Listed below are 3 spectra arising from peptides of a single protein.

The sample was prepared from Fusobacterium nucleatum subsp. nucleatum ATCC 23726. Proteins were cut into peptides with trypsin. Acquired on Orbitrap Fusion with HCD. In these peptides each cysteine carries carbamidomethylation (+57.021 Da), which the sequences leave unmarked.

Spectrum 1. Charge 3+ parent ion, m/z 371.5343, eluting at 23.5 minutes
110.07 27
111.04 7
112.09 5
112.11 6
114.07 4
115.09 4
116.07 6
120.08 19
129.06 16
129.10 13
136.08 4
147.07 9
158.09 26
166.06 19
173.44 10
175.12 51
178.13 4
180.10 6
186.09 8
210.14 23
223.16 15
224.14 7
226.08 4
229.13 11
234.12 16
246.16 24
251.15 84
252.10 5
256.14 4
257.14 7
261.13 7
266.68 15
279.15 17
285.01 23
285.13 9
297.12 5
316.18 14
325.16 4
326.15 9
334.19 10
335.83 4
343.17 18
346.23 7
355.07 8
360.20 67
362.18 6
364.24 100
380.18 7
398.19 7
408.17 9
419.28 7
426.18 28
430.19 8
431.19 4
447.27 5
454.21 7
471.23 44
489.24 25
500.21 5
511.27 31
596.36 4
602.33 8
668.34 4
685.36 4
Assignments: 110.07 -> H immonium, 112.09 -> R-17 immonium, 158.09 -> y1-17, 175.12 -> y1, 186.09 -> int NA, 223.16 -> a2, 229.13 -> y2-17, 246.16 -> y2, 251.15 -> b2, 256.14 -> b4^2+, 261.13 -> int LM[Oxidation], 343.17 -> y3-17, 346.23 -> b3-18, 360.20 -> y3, 364.24 -> b3, 398.19 -> int HLM[Oxidation], 447.27 -> b4-64, 471.23 -> y4-18, 489.24 -> y4, 511.27 -> b4, 602.33 -> y5, 685.36 -> y6-64
Putative peptide: IHLM[Oxidation]LENAR - almost certain, 99%

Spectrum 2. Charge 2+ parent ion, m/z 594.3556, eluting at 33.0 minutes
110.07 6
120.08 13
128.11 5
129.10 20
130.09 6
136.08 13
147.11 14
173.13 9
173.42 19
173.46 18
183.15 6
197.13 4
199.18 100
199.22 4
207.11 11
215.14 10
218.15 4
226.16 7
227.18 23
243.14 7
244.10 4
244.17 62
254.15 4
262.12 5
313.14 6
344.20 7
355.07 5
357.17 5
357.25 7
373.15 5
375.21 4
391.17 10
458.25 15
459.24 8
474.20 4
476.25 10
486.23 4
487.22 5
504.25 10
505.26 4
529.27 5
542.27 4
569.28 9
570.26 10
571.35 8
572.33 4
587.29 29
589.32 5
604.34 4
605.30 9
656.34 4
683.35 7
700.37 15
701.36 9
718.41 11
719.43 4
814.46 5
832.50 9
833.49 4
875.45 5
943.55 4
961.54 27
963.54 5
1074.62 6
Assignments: 120.08 -> F immonium, 129.10 -> y1-18, 130.09 -> y1-17, 147.11 -> y1, 199.18 -> a2, 226.16 -> y2-18, 227.18 -> b2, 244.17 -> y2, 357.25 -> y3, 373.15 -> int ENF-18, 375.21 -> int NFL, 391.17 -> int ENF, 476.25 -> int NFLT, 504.25 -> int IENF, 832.50 -> y7, 961.54 -> y8, 1074.62 -> y9
Putative peptide: IIENFLTIPK - almost certain, 99%

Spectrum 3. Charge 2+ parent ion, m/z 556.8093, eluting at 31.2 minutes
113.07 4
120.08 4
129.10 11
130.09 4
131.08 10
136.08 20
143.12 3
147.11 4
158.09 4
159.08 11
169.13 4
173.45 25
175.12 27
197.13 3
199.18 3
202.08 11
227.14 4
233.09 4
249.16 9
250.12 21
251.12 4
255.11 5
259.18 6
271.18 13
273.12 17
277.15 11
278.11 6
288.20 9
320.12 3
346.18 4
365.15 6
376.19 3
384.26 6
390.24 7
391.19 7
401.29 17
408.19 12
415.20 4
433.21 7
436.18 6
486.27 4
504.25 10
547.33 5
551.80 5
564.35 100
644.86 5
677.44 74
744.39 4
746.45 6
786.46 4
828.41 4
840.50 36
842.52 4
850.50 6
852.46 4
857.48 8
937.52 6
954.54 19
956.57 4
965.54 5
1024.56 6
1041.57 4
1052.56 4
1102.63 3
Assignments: 131.08 -> a2, 136.08 -> Y immonium, 158.09 -> y1-17, 159.08 -> b2, 175.12 -> y1, 202.08 -> int SN, 249.16 -> int YI-28, 250.12 -> int NY-28, 255.11 -> b3-18, 271.18 -> y2-17, 273.12 -> b3, 277.15 -> int YI, 278.11 -> int NY, 288.20 -> y2, 365.15 -> int SNY, 384.26 -> y3-17, 390.24 -> int IYL, 401.29 -> y3, 408.19 -> a4, 436.18 -> b4, 547.33 -> y4-17, 564.35 -> y4, 677.44 -> y5, 840.50 -> y6, 937.52 -> y7-17, 954.54 -> y7, 1024.56 -> y8-17, 1041.57 -> y8
Putative peptide: ASNYIYLLR - almost certain, 99%

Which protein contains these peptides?
2-hydroxyglutaryl-CoA dehydratase (HMPREF0397_0892, D5RCF7).

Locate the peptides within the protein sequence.
ASNYIYLLR (91-99), IIENFLTIPK (193-202), IHLMLENAR (390-398).

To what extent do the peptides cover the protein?
covered=28; length=407 residues; coverage=7%